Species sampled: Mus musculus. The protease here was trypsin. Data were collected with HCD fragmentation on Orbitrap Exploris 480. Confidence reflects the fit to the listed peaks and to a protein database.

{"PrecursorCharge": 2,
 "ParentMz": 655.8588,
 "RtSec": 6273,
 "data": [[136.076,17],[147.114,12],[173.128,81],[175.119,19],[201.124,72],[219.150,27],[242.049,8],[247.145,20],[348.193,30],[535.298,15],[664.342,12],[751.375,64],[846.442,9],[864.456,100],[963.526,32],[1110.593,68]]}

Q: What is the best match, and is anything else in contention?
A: TVFVLSENFVR, 99%

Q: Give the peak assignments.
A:
mz,ion
864.46,y7
173.13,a2
201.12,b2
1110.59,y9
751.38,y6
963.53,y8
348.19,b3
219.15,int(VF-CO)
247.15,int(VF)
175.12,y1
535.30,y4
664.34,y5
846.44,y7-H2O

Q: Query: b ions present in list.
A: b2 and b3.

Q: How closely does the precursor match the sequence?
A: Since the calculated m/z is 655.8588, the error works out to 0.0 ppm.

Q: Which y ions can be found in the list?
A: y1, y4, y5, y6, y7, y8 and y9.